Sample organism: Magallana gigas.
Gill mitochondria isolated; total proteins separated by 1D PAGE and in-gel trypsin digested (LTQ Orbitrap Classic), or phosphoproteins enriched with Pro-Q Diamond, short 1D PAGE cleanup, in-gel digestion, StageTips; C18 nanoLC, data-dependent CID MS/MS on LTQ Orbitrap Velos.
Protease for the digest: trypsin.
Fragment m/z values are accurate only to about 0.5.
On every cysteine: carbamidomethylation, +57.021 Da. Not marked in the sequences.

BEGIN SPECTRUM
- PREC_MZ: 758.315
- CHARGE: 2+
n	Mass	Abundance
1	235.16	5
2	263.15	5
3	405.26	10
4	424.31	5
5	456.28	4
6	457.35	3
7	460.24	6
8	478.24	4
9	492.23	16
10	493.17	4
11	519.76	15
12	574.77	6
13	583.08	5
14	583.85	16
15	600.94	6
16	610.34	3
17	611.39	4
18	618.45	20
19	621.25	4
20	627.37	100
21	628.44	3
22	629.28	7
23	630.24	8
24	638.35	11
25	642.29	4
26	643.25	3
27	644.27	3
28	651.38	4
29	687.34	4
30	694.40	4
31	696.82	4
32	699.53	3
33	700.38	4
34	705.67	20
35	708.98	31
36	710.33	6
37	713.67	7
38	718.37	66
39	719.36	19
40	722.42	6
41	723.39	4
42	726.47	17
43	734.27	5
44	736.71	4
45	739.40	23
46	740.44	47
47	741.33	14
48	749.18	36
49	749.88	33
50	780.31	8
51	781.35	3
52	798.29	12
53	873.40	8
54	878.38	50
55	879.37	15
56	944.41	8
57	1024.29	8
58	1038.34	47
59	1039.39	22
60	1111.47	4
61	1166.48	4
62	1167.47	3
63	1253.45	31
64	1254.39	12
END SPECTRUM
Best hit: VYSQCCPESTER
Certainty: very high, 99%
Formula: C60H94N18O24S2
Share of listed intensity explained: 67%
Backbone bonds with an ion: 8 of 11
Explained peaks:
235.16 → a2
263.15 → b2
405.26 → y3
460.24 → b4-H2O
478.24 → b4
492.23 → y4
493.17 → y4 isotope
519.76 → y8++
583.85 → y9++
610.34 → a5
618.45 → y10-H2O++
627.37 → y10++
638.35 → b5
708.98 → y11++
718.37 → y6
719.36 → y6 isotope
749.18 → precursor-H2O++
780.31 → b6-H2O
798.29 → b6
878.38 → y7
879.37 → y7 isotope
1024.29 → b8
1038.34 → y8
1039.39 → y8 isotope
1111.47 → b9
1166.48 → y9
1167.47 → y9 isotope
1253.45 → y10
1254.39 → y10 isotope